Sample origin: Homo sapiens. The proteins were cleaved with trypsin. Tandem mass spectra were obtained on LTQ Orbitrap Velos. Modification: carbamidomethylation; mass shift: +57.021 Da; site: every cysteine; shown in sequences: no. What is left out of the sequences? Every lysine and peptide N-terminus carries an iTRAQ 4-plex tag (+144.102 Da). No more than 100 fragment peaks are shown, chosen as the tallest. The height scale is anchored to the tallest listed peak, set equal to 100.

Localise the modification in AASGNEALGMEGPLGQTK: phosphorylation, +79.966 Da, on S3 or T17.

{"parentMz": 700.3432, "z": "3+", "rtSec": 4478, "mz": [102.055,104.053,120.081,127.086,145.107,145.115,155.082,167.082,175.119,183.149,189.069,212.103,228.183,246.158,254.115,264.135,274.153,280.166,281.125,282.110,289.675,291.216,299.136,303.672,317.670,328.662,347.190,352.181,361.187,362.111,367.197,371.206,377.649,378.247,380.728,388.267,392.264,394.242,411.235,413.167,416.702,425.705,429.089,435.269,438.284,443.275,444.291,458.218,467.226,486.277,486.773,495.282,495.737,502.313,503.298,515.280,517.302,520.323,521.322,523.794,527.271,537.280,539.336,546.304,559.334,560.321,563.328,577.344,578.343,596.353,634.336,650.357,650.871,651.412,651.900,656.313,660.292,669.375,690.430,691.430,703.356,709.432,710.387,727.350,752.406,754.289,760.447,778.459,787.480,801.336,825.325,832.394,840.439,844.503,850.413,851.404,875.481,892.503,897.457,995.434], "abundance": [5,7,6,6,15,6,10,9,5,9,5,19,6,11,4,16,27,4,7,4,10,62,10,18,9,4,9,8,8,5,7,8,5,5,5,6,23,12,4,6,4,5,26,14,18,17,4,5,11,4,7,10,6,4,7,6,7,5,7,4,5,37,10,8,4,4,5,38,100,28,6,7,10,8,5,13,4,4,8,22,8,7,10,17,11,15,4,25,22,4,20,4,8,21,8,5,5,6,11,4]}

For y2+ at 392.264, y4+ at 577.344 and y6+ at 787.480, S3 gives a match and placement on T17 gives none. The modification is located at S3, i.e. AAS(+79.97)GNEALGMEGPLGQTK.

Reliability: almost certain, 99%
Fragment assignments: immonium E (102.055), immonium M (104.053), y1+ (291.216), y2+ (392.264), y6++ (394.242), y3-H2O+ (502.313), y3-NH3+ (503.298), y3+ (520.323), b5-H3PO4+ (527.271), y4-H2O+ (559.334), y4-NH3+ (560.321), y4+ (577.344), b6-H3PO4+ (656.313), y5+ (690.430), b7-H3PO4+ (727.350), b6+ (754.289), y6+ (787.480), b7+ (825.325), b8-H3PO4+ (840.439), y7+ (844.503), b9-H3PO4+ (897.457), b9+ (995.434)